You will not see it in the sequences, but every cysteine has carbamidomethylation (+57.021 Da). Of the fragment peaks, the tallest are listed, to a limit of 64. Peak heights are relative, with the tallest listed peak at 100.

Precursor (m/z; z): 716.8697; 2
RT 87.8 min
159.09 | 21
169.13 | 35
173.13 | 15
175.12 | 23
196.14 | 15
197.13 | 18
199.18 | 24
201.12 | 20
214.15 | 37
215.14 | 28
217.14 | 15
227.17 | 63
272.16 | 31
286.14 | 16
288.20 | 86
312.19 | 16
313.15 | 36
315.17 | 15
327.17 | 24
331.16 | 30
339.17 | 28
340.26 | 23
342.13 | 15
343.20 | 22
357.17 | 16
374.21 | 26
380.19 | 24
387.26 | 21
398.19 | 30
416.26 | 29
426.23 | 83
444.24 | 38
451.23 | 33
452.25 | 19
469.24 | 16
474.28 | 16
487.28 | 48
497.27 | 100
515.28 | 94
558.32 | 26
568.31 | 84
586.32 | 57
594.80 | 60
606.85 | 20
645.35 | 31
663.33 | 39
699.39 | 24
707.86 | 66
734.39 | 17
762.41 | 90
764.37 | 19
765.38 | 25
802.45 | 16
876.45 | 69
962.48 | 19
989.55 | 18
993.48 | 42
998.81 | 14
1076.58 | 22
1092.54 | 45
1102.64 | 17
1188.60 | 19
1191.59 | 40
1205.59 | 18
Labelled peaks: 175.12 (y1); 288.20 (y2); 762.41 (y6); 876.45 (y7); 989.55 (y8); 1076.58 (y9); 1191.59 (y10); 357.17 (b3); 339.17 (b3-H2O); 214.15 (a2); 707.86 (precursor-H2O^2+); 315.17 (internal SLN)
Candidate: QLDSLNPYVDIR
Conf.: very high
PTMs: none
Calculated monoisotopic mass: 1431.7358 Da
Matched intensity: 24%

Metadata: Origin (species): Cricetulus griseus. Sample details: strain: CHO-K1 (monoclonal antibody producing); material: cells; medium: SFM-II; treatment: temperature shift to 31 °C. Digestion: trypsin. Run on Orbitrap Eclipse, fragmented with HCD.